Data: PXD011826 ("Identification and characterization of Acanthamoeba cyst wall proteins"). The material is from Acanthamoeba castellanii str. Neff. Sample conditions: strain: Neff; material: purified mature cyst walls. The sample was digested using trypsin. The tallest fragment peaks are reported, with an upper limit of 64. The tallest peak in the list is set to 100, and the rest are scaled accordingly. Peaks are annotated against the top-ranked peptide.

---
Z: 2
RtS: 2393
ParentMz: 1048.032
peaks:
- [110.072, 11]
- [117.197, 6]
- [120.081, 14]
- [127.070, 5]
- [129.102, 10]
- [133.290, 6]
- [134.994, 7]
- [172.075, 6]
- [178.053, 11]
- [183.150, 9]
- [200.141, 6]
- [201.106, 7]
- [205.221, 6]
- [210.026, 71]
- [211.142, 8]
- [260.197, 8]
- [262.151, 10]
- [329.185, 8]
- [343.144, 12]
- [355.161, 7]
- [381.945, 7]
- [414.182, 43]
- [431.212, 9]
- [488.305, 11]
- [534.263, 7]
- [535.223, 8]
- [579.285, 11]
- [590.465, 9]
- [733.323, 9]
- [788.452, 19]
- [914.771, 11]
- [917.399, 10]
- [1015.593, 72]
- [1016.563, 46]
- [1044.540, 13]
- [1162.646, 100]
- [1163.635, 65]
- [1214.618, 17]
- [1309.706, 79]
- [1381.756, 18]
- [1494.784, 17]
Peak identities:
y2 +LK 260.197
y4 +EV 488.305
y7 +TAQ 788.452
y10 +GGI 1015.593
y11 +F 1162.646
y12 +F 1309.706
y14 +NA 1494.784
y1-H2O 129.102
b4-H2O 355.161
internal GGIT 329.185
internal PMN 343.144
internal PMNA 414.182
immonium F 120.081
Peptide candidates:
1. GDLSPMNAFFGGITAQEVLK 0.90
Elemental formula: C94H147N23O29S | Explained intensity: 49% | Bonds covered: 7 of 19 | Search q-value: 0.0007 | Measured neutral mass: 2094.049 Da